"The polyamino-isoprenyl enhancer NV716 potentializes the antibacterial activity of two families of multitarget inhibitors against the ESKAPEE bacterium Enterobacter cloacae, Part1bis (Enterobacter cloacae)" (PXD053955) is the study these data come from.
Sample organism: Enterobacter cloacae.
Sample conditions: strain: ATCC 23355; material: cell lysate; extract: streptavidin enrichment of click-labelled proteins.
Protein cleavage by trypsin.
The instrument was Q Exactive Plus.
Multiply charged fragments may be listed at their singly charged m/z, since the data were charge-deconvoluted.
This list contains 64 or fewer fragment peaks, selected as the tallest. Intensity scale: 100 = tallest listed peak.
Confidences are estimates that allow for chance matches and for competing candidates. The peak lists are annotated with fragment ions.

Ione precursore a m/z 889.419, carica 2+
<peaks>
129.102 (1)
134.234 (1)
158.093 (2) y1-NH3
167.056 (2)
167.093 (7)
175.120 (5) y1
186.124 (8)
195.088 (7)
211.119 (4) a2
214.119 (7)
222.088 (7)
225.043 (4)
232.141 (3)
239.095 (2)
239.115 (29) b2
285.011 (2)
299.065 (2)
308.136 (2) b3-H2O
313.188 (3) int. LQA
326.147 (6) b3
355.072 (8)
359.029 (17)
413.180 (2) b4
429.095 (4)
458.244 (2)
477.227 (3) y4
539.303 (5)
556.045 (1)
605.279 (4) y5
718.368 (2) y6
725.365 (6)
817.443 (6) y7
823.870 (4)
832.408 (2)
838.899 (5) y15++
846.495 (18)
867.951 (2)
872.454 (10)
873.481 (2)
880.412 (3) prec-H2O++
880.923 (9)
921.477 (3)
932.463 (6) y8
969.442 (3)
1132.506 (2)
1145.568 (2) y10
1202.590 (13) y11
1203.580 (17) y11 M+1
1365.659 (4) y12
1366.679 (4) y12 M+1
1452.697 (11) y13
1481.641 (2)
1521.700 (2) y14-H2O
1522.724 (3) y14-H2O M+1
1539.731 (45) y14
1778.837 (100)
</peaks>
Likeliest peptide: THSSYGNVDVLQAAC(+57.02)R (very high, 99%)
Monoisotopic mass: 1776.8213 Da | Intensity explained: 42% | Cleavages seen: 12 of 15 | Residues the ladder does not order: N7-V8, A13-C15